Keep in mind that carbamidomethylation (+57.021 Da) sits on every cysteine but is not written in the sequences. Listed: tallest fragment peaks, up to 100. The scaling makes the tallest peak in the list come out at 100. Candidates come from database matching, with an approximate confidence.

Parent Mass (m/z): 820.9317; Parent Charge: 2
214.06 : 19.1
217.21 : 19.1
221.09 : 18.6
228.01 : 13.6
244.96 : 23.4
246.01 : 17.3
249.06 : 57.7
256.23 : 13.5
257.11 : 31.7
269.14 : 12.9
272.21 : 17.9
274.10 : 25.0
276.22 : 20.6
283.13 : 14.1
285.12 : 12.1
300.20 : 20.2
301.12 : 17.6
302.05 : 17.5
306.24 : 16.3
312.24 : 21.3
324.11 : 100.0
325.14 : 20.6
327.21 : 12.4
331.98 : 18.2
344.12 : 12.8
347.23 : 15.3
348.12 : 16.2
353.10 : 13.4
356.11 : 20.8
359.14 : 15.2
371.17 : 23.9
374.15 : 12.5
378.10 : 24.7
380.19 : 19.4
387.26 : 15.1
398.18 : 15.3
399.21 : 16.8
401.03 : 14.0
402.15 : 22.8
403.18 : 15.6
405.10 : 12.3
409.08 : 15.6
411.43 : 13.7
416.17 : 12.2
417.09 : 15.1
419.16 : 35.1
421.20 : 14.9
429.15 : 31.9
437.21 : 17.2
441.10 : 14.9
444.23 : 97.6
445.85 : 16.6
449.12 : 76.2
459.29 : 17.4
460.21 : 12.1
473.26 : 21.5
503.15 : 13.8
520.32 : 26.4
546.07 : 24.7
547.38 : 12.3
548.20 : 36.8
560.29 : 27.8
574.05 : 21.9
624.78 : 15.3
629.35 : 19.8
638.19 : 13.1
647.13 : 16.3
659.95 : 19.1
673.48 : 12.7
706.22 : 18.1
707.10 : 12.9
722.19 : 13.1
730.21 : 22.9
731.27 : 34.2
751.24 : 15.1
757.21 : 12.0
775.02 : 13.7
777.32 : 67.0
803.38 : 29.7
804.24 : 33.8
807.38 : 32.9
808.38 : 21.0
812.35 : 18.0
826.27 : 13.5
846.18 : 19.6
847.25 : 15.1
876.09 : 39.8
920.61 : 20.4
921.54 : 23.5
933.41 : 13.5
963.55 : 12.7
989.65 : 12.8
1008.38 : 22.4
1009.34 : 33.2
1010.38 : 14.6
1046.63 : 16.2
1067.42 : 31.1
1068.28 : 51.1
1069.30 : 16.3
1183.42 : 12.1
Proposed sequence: GHEIHFITSSIPFR (0.90)
Error: +1.1 ppm
From protein: N-acetyl-alpha-D-glucosaminyl L-malate synthase (bshA, P42982)
Order taken from the database: G1-E3, S9-I11, P12-R14
Peak annotations:
b3 324.11
a4 409.08
y3 419.16
b4 437.21
b5 574.05
y6 706.22
y7 807.38
y7 iso1 808.38
y8 920.61
y9 1067.42

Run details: The sample derives from Bacillus subtilis subsp. subtilis NCIB 3610 = ATCC 6051 = DSM 10. Protease for the digest: trypsin. Fragmentation was carried out by HCD. Low-resolution MS/MS; allow 0.5 m/z on fragment masses.